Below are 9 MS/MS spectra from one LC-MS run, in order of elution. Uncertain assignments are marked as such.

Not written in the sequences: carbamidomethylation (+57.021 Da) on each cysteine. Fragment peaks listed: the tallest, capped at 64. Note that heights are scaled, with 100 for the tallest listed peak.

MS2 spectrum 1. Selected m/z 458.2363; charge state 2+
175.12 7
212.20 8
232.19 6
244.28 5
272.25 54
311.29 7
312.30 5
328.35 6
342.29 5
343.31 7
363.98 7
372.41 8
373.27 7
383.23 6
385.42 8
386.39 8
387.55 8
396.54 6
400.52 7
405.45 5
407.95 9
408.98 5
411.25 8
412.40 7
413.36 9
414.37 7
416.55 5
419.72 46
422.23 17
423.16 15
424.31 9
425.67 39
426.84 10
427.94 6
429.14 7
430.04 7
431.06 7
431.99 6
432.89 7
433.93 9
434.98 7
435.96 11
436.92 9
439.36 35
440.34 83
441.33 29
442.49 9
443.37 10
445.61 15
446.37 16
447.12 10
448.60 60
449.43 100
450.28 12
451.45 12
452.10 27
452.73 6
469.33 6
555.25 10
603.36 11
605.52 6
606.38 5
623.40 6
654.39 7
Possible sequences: no confident match

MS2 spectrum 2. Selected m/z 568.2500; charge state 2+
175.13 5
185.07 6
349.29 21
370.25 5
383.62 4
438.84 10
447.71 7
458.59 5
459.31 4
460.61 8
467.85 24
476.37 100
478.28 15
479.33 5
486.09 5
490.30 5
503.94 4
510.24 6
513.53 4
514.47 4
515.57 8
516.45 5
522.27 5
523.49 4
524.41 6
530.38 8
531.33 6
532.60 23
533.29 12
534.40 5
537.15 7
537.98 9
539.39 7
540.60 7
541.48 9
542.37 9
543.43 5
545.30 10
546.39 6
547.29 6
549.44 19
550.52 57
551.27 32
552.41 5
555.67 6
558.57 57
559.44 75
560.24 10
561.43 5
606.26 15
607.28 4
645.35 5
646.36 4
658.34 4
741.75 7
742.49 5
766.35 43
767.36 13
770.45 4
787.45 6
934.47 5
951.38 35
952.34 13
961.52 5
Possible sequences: unidentified

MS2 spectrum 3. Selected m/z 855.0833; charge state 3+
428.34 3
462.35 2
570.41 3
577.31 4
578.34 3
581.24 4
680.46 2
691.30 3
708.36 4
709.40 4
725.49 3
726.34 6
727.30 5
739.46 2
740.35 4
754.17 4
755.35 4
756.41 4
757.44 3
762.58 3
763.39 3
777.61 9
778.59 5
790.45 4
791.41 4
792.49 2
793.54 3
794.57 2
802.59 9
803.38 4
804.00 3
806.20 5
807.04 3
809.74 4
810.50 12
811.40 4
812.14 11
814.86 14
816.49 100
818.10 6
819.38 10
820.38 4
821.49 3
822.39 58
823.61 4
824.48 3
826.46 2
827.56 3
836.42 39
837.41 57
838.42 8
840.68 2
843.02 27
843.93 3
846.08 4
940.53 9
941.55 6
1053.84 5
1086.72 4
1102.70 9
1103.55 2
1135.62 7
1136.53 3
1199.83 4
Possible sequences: no reliable match

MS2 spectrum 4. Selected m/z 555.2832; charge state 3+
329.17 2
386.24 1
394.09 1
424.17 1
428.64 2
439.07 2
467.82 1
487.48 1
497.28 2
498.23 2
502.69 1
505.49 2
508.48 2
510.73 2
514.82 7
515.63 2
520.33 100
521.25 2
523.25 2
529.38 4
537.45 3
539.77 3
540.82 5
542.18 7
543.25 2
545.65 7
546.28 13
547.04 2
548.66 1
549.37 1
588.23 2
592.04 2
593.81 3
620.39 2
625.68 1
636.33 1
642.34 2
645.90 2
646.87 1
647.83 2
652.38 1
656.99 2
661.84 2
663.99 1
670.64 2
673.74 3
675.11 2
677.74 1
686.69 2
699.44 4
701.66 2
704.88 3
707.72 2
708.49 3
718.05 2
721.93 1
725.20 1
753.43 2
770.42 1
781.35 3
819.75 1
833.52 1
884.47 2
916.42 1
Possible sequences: unidentified

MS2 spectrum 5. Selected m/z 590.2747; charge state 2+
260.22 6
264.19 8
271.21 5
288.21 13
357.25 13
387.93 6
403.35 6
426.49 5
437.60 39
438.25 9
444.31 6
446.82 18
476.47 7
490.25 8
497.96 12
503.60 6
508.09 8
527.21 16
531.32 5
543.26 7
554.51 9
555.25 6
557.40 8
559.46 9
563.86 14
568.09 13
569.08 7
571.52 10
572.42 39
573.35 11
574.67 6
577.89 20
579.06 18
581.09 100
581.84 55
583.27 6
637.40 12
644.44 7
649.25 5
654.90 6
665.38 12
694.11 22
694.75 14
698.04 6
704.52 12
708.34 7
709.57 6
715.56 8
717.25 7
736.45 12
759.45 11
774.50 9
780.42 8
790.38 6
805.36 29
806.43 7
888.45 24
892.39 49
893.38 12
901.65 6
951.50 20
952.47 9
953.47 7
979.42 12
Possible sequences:
- WTSPEAAFDR (0.90)
Modifications: none
Annotated peaks: 260.22 -> a2, 288.21 -> b2, 357.25 -> b3-H2O, 403.35 -> y7++, 444.31 -> a4, 446.82 -> y8++, 490.25 -> y4-H2O, 508.09 -> y4, 581.09 -> p-H2O++, 583.27 -> b5-H2O, 708.34 -> y6, 805.36 -> y7, 806.43 -> y7 M+1, 892.39 -> y8, 893.38 -> y8 M+1

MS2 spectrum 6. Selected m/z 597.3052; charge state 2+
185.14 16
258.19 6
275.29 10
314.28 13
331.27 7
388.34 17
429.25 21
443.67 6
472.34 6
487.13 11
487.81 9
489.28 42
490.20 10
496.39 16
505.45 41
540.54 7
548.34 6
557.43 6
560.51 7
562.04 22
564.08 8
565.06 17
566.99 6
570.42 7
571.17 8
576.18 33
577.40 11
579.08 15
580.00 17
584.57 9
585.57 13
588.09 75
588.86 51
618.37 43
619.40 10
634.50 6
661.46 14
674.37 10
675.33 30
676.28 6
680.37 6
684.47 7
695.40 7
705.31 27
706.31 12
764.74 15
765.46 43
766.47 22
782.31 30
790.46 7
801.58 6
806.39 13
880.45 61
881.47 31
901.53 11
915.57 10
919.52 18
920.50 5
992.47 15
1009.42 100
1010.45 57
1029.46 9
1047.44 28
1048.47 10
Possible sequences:
- SLLDVFEDQK (0.55)
Annotated peaks: 258.19 -> y2-NH3, 275.29 -> y2, 314.28 -> b3, 429.25 -> b4, 588.09 -> p-H2O++, 675.33 -> b6, 676.28 -> b6 M+1, 765.46 -> y6, 766.47 -> y6 M+1, 880.45 -> y7, 881.47 -> y7 M+1, 901.53 -> b8-H2O, 919.52 -> b8, 920.50 -> b8 M+1, 1029.46 -> b9-H2O, 1047.44 -> b9, 1048.47 -> b9 M+1

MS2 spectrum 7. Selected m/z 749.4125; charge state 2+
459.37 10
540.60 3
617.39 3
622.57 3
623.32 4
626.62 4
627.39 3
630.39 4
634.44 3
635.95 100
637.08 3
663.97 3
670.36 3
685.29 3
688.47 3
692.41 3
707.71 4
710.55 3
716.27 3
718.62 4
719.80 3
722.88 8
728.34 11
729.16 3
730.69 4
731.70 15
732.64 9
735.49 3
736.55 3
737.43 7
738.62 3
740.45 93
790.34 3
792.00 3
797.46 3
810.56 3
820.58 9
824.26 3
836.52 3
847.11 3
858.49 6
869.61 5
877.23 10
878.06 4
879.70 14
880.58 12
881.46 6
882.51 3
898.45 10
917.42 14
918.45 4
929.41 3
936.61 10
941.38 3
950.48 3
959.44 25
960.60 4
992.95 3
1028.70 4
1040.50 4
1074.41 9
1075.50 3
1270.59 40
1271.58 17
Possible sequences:
- QVPVDTDLQEIIK (0.65)
Annotated peaks: 623.32 -> b6-NH3, 630.39 -> y5, 635.95 -> y11++, 740.45 -> p-H2O++, 858.49 -> y7, 941.38 -> y8-H2O, 959.44 -> y8, 960.60 -> y8 M+1, 1074.41 -> y9, 1075.50 -> y9 M+1, 1270.59 -> y11, 1271.58 -> y11 M+1

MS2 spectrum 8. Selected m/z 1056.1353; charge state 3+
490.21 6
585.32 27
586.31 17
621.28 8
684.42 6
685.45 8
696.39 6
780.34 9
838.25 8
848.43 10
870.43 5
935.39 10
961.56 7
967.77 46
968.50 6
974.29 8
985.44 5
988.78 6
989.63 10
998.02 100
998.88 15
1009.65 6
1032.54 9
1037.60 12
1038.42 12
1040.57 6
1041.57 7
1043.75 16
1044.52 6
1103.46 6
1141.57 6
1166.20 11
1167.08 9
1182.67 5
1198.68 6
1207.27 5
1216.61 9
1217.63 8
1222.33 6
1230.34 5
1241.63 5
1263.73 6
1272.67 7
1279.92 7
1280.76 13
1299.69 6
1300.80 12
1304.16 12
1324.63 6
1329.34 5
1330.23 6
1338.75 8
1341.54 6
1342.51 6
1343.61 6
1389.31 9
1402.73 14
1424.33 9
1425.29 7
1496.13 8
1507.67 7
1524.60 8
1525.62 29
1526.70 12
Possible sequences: unidentified

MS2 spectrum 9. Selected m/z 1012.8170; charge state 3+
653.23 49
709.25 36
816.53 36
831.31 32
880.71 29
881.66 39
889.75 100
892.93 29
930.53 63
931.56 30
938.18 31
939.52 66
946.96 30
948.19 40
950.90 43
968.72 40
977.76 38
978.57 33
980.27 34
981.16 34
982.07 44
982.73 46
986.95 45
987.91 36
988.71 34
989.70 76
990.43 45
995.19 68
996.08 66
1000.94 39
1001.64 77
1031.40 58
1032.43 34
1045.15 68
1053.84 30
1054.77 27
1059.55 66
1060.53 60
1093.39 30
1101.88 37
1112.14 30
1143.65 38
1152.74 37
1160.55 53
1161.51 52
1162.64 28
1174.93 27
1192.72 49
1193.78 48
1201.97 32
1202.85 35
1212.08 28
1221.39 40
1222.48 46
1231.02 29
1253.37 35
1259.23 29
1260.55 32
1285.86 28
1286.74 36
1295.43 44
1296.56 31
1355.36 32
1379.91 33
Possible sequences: unknown

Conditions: The sample comes from Magallana gigas. Recorded for this sample: material: gill mitochondria; extract: phosphoprotein-enriched mitochondrial proteins. The peptides result from digestion with trypsin. Fragmentation method: CID. Expect fragment mass errors of up to 0.5 m/z.